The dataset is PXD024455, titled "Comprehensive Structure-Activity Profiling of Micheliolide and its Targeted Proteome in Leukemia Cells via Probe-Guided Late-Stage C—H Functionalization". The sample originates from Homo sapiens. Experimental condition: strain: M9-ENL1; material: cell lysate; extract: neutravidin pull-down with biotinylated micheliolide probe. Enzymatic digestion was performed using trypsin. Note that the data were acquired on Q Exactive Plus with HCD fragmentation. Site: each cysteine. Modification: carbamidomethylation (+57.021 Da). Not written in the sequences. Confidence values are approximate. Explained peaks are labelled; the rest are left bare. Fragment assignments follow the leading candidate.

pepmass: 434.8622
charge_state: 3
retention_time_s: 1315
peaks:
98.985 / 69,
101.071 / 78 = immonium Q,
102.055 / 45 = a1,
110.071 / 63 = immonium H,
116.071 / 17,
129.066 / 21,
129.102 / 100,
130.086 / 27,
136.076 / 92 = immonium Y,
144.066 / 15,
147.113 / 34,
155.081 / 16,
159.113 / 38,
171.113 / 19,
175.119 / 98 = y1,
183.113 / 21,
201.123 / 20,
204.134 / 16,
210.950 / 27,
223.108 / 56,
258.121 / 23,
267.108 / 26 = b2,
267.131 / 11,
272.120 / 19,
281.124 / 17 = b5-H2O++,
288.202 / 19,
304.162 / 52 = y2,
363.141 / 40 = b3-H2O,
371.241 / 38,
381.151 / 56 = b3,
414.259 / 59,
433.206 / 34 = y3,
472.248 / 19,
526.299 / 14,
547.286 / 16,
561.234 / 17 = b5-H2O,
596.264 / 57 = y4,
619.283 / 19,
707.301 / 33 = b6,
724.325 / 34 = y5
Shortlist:
1. EHNPTQYEER | 99%
Modifications: none; Precursor error: +0.9 ppm; Matched intensity: 50%; Backbone bonds with an ion: 7 of 9; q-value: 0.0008; Order not shown by the fragments: E1-H2, P4-T5